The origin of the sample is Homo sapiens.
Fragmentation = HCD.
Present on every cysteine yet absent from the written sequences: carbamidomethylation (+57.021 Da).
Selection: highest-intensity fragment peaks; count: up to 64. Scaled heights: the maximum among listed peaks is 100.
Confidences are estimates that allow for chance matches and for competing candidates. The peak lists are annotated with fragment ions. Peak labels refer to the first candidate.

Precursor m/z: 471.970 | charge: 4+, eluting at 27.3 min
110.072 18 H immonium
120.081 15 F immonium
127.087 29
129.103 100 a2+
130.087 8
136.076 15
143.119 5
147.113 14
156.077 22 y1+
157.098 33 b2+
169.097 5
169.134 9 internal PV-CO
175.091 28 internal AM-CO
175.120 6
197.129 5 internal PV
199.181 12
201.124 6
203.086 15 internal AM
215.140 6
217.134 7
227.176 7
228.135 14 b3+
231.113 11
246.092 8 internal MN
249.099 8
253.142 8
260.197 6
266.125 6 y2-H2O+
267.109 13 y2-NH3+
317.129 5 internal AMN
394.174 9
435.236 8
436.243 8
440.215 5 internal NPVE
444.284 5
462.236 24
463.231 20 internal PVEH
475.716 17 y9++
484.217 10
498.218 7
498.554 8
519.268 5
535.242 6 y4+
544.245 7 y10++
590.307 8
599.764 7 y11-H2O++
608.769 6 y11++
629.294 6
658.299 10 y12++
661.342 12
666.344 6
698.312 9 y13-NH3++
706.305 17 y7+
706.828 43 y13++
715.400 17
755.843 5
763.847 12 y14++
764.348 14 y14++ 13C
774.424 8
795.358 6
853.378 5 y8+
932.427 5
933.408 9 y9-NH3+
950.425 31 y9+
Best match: GVAMNPVEHPFGGGNHQH
Match confidence: 99%
Chemical formula: C81H117N27O24S; Intensity explained: 62%; Residues whose order the peaks leave open: G1-V2, N15-Q17